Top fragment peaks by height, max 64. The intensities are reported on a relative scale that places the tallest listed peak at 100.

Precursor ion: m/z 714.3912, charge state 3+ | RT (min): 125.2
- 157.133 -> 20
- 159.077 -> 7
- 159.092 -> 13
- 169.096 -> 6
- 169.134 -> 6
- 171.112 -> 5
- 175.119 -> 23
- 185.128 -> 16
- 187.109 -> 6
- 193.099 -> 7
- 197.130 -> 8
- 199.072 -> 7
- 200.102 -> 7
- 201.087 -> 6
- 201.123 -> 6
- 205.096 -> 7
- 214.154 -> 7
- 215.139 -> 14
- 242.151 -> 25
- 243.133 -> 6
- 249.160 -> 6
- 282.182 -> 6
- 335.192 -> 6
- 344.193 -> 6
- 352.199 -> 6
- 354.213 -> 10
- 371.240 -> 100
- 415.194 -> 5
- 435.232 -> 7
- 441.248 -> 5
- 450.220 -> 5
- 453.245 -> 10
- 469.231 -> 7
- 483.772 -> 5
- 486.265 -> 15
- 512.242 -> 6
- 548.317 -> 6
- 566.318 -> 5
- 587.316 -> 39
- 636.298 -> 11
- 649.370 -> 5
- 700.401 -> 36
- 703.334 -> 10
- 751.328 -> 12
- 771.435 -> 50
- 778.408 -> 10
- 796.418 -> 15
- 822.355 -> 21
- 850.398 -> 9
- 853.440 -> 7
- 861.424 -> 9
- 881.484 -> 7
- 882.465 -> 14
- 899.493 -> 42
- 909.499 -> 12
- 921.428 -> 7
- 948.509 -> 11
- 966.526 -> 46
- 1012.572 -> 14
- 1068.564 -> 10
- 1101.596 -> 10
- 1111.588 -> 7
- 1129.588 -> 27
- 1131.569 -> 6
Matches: {"LTHTLTELGYLQALTDPVR": "firm, 99%"}
Modifications: none | Formula: C96H157N25O30 | Precursor error: -0.5 ppm | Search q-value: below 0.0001 | Protein match: Transcriptional regulator, IclR family (Rmet_4732, Q1LE32) | Residues: 65-83 | Taxon: Cupriavidus metallidurans | Order taken from the database: L1-T2, L5-E7, P17-V18
Peak annotations: int. AL-CO 157.13; int. LG 171.11; y1+ 175.12; int. AL 185.13; b2-H2O+ 197.13; int. QA 200.10; int. LQ-CO 214.15; b2+ 215.14; int. LQ 242.15; int. EL 243.13; b3+ 352.20; y3-NH3+ 354.21; y3+ 371.24; b4-H2O+ 435.23; y8-H2O++ 441.25; b4+ 453.25; b9++ 483.77; y4+ 486.27; b5-H2O+ 548.32; y5+ 587.32; b6-H2O+ 649.37; y6+ 700.40; y7+ 771.44; b7-H2O+ 778.41; b7+ 796.42; y8-H2O+ 881.48; y8-NH3+ 882.47; y8+ 899.49; b8+ 909.50; b9-H2O+ 948.51; b9+ 966.53; y9+ 1012.57; a10+ 1101.60; b10-H2O+ 1111.59; b10+ 1129.59

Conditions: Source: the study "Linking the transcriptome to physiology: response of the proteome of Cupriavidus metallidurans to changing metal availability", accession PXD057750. Source organism: Cupriavidus metallidurans CH34. Sample conditions: medium: Tris-buffered mineral salt medium with sodium gluconate. Protein digestion was performed with trypsin. Instrument used: Orbitrap Exploris 480. Fragmentation used: HCD.